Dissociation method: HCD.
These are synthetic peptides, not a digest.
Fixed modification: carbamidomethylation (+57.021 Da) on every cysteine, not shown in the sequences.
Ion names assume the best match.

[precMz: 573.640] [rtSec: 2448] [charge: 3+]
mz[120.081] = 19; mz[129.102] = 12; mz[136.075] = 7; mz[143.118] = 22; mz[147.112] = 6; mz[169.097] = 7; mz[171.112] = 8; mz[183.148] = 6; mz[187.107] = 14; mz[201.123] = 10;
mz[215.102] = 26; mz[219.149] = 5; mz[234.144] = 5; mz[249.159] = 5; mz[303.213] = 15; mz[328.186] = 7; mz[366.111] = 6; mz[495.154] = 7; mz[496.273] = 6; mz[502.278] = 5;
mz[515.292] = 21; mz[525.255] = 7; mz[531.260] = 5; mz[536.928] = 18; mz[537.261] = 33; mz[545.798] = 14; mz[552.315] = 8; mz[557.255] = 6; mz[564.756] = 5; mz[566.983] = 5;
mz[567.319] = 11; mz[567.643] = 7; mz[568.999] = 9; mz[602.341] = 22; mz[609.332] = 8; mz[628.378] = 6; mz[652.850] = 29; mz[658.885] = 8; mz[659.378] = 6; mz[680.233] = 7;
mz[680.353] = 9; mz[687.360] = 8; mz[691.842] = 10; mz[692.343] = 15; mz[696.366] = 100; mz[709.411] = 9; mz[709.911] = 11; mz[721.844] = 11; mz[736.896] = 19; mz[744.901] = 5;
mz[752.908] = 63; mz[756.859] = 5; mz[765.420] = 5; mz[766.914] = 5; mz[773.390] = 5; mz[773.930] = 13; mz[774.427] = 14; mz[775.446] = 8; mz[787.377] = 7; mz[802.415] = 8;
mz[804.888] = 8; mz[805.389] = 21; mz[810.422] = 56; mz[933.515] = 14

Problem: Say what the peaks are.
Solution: 120.081 [immonium F] | 143.118 [int GL-CO] | 171.112 [int GL] | 187.107 [a2] | 201.123 [int IS] | 215.102 [b2] | 303.213 [y2] | 328.186 [b3] | 502.278 [y14+++] | 515.292 [y4] | 552.315 [y10++] | 609.332 [y11++] | 628.378 [y5] | 652.850 [y12++] | 687.360 [y13-H2O++] | 696.366 [y13++] | 752.908 [y14++] | 775.446 [y6] | 810.422 [y15++] | 933.515 [y8]

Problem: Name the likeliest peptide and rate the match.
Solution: VDISSNGLGTFIPDKR (secure, 99%)